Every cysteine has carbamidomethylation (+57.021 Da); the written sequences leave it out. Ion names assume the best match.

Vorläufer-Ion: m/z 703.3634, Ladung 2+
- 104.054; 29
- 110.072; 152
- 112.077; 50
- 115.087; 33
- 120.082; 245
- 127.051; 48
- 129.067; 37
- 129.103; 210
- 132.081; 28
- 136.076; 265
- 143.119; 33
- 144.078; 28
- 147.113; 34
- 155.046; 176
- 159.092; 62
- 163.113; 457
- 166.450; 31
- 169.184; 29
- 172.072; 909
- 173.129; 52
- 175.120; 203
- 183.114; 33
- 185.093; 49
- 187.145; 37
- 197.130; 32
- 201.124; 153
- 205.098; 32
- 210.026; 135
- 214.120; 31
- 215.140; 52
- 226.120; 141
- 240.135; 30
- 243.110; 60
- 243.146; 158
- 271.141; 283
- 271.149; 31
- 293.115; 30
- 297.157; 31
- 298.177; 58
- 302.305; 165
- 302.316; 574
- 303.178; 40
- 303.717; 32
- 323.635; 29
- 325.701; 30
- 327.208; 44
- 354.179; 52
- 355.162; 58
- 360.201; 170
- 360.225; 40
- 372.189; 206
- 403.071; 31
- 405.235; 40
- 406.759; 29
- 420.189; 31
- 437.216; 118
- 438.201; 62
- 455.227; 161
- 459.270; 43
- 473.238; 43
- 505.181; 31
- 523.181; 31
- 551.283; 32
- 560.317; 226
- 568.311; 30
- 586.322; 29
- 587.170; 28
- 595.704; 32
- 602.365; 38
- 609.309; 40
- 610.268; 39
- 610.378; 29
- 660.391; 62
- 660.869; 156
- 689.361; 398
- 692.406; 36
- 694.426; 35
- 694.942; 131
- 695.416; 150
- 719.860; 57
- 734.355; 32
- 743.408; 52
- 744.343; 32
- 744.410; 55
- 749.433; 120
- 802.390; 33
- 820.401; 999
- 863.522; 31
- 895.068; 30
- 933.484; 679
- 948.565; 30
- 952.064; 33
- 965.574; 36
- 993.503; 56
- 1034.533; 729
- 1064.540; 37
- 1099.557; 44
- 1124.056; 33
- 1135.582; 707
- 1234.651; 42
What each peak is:
175.12 → y1 +R
303.18 → y2 +Q
360.20 → y3 +G
459.27 → y4 +V
560.32 → y5 +T
689.36 → y6 +E
820.40 → y7 +M
933.48 → y8 +I
1034.53 → y9 +T
1135.58 → y10 +T
1234.65 → y11 +V
172.07 → b2 +GN
271.14 → b3 +V
372.19 → b4 +T
473.24 → b5 +T
586.32 → b6 +I
802.39 → y7-H2O
155.05 → b2-NH3
354.18 → b4-H2O
355.16 → b4-NH3
455.23 → b5-H2O
568.31 → b6-H2O
144.08 → a2
243.15 → a3
173.13 → internal-VT-CO
183.11 → internal-VT-H2O
187.15 → internal-TI-CO
197.13 → internal-TI-H2O
201.12 → internal-VT
214.12 → internal-NV
215.14 → internal-TI
104.05 → immonium M
Leading candidate: GNVTTIMETVGQR
How sure: very high, 99%
Could also be: n/a
Modifications: none
Calculated mass: 1404.7031 Da
Mass error: +6.5 ppm
Explained intensity: 57%
Cleavages seen: 11 of 12
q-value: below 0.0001
Taxon: Bos taurus
Neutral mass: 1404.712 Da

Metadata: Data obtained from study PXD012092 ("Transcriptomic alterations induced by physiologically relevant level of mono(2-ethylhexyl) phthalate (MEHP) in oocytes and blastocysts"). The analysed material came from Bos taurus. Sample conditions: material: in vitro matured oocytes (pool of 200). The digestion used trypsin. Spectra from Q Exactive.